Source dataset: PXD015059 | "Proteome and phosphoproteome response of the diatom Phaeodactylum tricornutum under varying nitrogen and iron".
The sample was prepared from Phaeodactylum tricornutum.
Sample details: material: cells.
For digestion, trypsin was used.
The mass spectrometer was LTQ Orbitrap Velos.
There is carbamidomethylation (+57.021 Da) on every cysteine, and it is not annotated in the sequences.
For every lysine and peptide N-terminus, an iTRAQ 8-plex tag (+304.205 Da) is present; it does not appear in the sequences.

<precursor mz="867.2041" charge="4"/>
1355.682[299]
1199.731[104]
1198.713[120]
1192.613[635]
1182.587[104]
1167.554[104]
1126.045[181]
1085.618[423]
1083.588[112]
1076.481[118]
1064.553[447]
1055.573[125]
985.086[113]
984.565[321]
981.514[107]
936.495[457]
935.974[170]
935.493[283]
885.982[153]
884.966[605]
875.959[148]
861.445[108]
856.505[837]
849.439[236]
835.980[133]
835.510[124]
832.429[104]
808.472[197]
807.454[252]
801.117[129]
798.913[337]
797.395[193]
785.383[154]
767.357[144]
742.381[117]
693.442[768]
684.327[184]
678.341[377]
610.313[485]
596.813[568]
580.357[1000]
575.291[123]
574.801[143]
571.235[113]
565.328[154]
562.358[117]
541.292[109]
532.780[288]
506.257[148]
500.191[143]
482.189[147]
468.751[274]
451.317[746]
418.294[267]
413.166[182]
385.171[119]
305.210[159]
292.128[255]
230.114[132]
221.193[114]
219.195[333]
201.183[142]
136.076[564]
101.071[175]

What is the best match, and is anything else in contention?
LM[+15.9949]LEEQQYQLTPDAESALTQYIQ[+0.9840]K
Match confidence: 99%

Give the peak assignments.
y1 +K (451.317); y2 +Q[+0.9840] (580.357); y3 +I (693.442); y4 +Y (856.505); y5 +Q (984.565); y6 +T (1085.618); y7 +L (1198.713); y13++ (884.966); y14++ +T (935.493); b1 +L (418.294); b2 +M[+15.9949] (565.328); b4 +LE (807.454); b5 +E (936.495); b6 +Q (1064.553); b7 +Q (1192.613); b8 +Y (1355.682); y13-H2O++ (875.959); internal TQ (230.114); internal QY (292.128); internal TPDA (385.171); internal PDAE (413.166); internal YQLT (506.257); internal PDAESA (571.235); imm Q (101.071); imm Y (136.076); tag ion (305.210)

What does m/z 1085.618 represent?
For m/z 1085.618, the assignment is y6: the last 6 residues (TQYIQK), charge 1+.